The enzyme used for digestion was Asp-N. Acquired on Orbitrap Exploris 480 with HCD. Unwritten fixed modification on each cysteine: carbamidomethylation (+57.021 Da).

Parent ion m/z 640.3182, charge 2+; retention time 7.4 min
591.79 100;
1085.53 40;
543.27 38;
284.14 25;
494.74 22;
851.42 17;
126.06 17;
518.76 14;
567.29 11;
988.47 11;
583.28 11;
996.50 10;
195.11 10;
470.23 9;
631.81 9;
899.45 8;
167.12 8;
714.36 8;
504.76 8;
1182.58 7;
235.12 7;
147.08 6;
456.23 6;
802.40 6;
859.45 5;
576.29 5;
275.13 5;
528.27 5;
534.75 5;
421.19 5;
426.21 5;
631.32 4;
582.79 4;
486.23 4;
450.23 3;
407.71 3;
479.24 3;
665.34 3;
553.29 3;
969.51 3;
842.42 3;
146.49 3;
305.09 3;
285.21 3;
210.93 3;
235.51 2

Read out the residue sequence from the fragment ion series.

The neutral mass of the precursor (m/z 640.3182, 2+) is 1278.622 Da.

y ladder, starting at 19.018 for water plus a proton, read from the C-terminus:
y1 147.08: +128.06 = Q
y2 284.14: +137.06 = H
y3 421.19: +137.05 = H
y5 714.36: +293.17 = possibly H + R
y6 851.42: +137.06 = H
y7 988.47: +137.05 = H
y8 1085.53: +97.06 = P
y9 1182.58: +97.05 = P
From: last y ion; to: whole peptide (MH+); difference: 97.05 = P

b series, N-terminal end first, starting from the mass of a proton (1.007):
b2 195.11: +194.10 = possibly P + P
b? 859.45: +664.34 = an unassigned stretch
b? 996.50: +137.05 = H
Beyond the last b ion, up to the whole peptide (MH+, less water): 265.12 = possibly H + Q

What the steps support is PPPHH{293.17}HHQ; they leave the rest open.

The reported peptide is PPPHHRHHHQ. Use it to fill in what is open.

Gap 293.17 -> RH (293.160)
Total: 1278.623 Da calculated, 1278.622 Da from the precursor.

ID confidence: firm
Assignments:
y1 147.08
a2 167.12
b2 195.11
internal-PH 235.12
internal-HH 275.13
y2 284.14
y3 421.19
y6++ 426.21
y7-NH3++ 486.23
y7++ 494.74
y8-NH3++ 534.75
y8++ 543.27
b9++ 567.29
y9-NH3++ 583.28
y9++ 591.79
p-H2O++ 631.32
p-NH3++ 631.81
internal-PHHRH 665.34
y5 714.36
internal-PHHRHH 802.40
b7-NH3 842.42
y6 851.42
b7 859.45
y7 988.47
b8 996.50
y8 1085.53
y9 1182.58